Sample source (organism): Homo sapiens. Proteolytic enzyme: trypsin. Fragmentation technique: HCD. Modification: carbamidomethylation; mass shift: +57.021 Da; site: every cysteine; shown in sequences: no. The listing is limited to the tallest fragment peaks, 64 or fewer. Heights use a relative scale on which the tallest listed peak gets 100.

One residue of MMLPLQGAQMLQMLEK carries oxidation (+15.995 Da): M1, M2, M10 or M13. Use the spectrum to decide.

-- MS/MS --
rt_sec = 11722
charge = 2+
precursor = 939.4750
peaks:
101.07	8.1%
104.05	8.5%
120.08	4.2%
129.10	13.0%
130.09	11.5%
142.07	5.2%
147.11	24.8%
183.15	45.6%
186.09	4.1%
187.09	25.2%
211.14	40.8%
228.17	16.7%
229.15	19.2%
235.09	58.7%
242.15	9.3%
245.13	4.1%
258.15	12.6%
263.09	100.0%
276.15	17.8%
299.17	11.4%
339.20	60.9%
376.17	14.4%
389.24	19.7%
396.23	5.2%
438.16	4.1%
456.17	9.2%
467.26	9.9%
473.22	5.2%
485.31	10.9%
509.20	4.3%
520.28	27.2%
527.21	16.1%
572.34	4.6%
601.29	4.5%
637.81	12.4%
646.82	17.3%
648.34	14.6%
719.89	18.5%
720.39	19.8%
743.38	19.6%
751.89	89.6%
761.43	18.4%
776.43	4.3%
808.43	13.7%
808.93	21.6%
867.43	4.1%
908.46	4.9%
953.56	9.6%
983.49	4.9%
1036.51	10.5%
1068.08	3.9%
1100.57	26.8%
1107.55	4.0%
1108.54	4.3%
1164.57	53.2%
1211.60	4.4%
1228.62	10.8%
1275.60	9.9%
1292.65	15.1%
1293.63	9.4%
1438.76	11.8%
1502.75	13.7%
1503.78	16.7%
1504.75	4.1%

The modification is placed on M10, which gives MMLPLQGAQM(ox)LQMLEK. Judged by y4 at 520.28, y5 at 648.34 and y6 at 761.43, the fit is to M10 and not to M13. Fits M10, not M2: b2 at 263.09, y13^2 at 751.89 and y10 at 1164.57. b2 at 263.09, y13^2 at 751.89 and y10 at 1164.57 will fit M10 but will not fit M1.

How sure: 99%
Peak assignments:
101.07,imm. Q
104.05,imm. M
129.10,y1-H2O
130.09,y1-NH3
147.11,y1
183.15,internal LP-CO
186.09,internal QG
211.14,internal LP
235.09,a2
242.15,internal LQ
245.13,internal ML
258.15,y2-H2O
263.09,b2
276.15,y2
299.17,internal LQG
339.20,internal PLQ
376.17,b3
389.24,y3
396.23,internal PLQG
467.26,internal PLQGA
473.22,b4
520.28,y4
637.81,y11-H2O^2
646.82,y11^2
648.34,y5
719.89,y13-CH4SO^2
720.39,y13-CH4SO^2 M+1
743.38,y13-NH3^2
751.89,y13^2
761.43,y6
776.43,y14-CH4SO^2
808.43,y14^2
808.93,y14^2 M+1
908.46,y7
1036.51,y8
1100.57,y10-CH4SO
1107.55,y9
1164.57,y10
1275.60,y11-NH3
1292.65,y11
1438.76,y13-CH4SO
1502.75,y13